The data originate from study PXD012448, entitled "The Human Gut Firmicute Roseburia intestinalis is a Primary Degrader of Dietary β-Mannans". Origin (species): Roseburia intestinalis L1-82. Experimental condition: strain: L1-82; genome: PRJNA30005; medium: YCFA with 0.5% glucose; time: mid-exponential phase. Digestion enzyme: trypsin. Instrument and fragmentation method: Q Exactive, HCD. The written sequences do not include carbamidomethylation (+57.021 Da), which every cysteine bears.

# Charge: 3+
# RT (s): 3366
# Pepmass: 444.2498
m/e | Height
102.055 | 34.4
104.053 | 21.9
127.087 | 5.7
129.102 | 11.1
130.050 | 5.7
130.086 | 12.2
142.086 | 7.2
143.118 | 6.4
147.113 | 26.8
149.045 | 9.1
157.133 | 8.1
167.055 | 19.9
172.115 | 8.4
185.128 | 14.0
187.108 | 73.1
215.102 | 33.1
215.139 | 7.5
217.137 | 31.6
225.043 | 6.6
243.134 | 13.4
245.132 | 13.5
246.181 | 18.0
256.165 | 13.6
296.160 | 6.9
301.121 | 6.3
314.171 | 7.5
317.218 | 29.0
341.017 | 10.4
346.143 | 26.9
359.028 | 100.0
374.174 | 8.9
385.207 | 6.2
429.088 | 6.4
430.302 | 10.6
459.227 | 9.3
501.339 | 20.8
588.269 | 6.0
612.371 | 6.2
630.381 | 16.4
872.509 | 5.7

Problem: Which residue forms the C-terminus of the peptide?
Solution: K, that is, lysine.

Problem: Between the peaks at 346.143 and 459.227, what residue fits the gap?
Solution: Spacing 113.084 -> leucine or isoleucine (L/I), residue mass 113.084.

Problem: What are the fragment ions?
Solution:
102.06,E immonium
104.05,M immonium
129.10,y(1)-H2O+
130.09,y(1)-NH3+
147.11,y(1)+
157.13,int. AI-CO
185.13,int. AI
187.11,a(2)+
215.10,b(2)+
215.14,int. LE-CO
217.14,int. ML-CO
243.13,int. LE
245.13,int. ML
246.18,y(2)+
256.17,int. AIA
296.16,int. IEA-H2O
314.17,int. IEA
317.22,y(3)+
346.14,b(3)+
374.17,int. MLE
385.21,int. EAIA
430.30,y(4)+
459.23,b(4)+
501.34,y(5)+
588.27,b(5)+
612.37,y(6)-H2O+
630.38,y(6)+
872.51,y(8)+

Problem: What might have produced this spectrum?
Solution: DVMLEIEAIAVK
Probability: 99%

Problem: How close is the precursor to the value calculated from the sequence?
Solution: Expected m/z 444.2477; deviation +4.6 ppm.